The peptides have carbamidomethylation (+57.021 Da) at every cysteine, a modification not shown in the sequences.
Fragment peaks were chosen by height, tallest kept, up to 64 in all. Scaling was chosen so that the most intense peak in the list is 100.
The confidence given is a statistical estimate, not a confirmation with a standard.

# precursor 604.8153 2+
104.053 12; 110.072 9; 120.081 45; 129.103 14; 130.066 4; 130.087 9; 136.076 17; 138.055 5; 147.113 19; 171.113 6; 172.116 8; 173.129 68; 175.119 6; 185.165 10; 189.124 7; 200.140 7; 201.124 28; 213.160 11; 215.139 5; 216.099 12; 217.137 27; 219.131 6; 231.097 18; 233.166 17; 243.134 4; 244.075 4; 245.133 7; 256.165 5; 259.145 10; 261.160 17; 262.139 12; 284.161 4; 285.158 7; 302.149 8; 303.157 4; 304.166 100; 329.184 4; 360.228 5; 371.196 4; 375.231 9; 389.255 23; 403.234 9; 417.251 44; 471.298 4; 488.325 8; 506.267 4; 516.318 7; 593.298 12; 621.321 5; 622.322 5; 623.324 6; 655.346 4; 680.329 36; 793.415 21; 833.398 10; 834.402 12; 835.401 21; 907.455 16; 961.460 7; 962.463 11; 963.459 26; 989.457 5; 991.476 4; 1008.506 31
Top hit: SLTNLSSMLDK
Estimated probability: 99%
Modifications: none
Elemental formula: C50H89N13O19S
Calculated mass: 1207.6118 Da
Precursor mass error: +3.5 ppm
Explained intensity: 34%
Backbone bonds with an ion: 9 of 10
Protein: mRNA decay activator protein ZFP36 (ZFP36L2, A0A8V0ZK53)
Neutral mass: 1207.616 Da
Order not fixed by the main ion series: S1-L2
Interpreted peaks:
104.053 → imm(M)
129.103 → y1-H2O
130.087 → y1-NH3
147.113 → y1
173.129 → a2
201.124 → b2
262.139 → y2
284.161 → b3-H2O
329.184 → LTN internal
506.267 → y4
593.298 → y5
680.329 → y6
793.415 → y7
834.402 → b8
907.455 → y8
991.476 → y9-NH3
1008.506 → y9

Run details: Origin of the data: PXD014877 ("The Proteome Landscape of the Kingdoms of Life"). Conditions of this sample: organism: Gallus gallus; fraction: high-pH fraction 7. Peptides were generated by digestion with trypsin. Acquisition details: instrument Q Exactive, fragmentation HCD.